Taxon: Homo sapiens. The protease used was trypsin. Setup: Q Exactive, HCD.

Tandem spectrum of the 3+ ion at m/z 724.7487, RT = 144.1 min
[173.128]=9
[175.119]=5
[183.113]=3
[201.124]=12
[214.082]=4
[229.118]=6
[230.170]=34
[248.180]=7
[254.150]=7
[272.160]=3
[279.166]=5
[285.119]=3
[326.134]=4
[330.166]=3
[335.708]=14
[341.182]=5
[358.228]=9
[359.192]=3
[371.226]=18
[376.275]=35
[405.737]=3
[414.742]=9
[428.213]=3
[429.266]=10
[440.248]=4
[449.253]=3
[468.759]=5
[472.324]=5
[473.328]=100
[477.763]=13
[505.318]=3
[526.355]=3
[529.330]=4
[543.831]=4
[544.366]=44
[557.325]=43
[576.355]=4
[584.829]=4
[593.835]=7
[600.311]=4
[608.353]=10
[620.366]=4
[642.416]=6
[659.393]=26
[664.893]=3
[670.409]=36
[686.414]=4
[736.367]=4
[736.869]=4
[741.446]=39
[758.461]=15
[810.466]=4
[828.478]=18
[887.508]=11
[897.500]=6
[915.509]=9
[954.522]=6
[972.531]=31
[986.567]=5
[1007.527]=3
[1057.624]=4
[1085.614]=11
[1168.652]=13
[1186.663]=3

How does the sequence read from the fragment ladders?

Precursor neutral mass is 2171.224 Da (m/z 724.7487, charge state 3+).

In the y series, reading runs from the C-terminus and begins at water plus a proton (19.018):
y1 376.275: +357.257 = K(+229.16)
y2 473.328: +97.053 = P
y3 544.366: +71.038 = A
y4 659.393: +115.027 = D
y5 758.461: +99.068 = V
y6 887.508: +129.047 = E
y7 986.567: +99.059 = V
Delta (MH+ - last y): 1185.66 = an unread stretch

Reading from the N-terminal end, the b series starts at a proton (1.007):
b1 358.228: +357.221 = Q with the terminal +229.16
b2 429.266: +71.038 = A
b3 557.325: +128.059 = Q
b4 670.409: +113.084 = L/I
b5 741.446: +71.037 = A
b6 828.478: +87.032 = S
b7 915.509: +87.031 = S
b8 972.531: +57.022 = G
b9 1085.614: +113.083 = L/I
b10 1186.663: +101.049 = T

Sequence matched: [+229.1629]-QAQIASSGLTVEVDAPK[+229.1629] (theoretical mass 2171.220 Da). Caveat: nothing in these steps tells L from I.

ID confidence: firm
Identified fragments: 173.13 TV-28 internal; 183.11 TV-18 internal; 201.12 TV internal; 229.12 VE internal; 230.17 tag ion; 254.15 IAS-18 internal; 272.16 IAS internal; 330.17 TVE internal; 358.23 b1; 359.19 IASS internal; 371.23 GLTV internal; 376.28 y1; 429.27 b2; 473.33 y2; 526.36 y3-18; 529.33 a3; 544.37 y3; 557.33 b3; 620.37 y10-18^2; 642.42 a4; 659.39 y4; 670.41 b4; 741.45 b5; 758.46 y5; 810.47 b6-18; 828.48 b6; 887.51 y6; 897.50 b7-18; 915.51 b7; 954.52 b8-18; 972.53 b8; 986.57 y7; 1057.62 a9; 1085.61 b9; 1168.65 b10-18; 1186.66 b10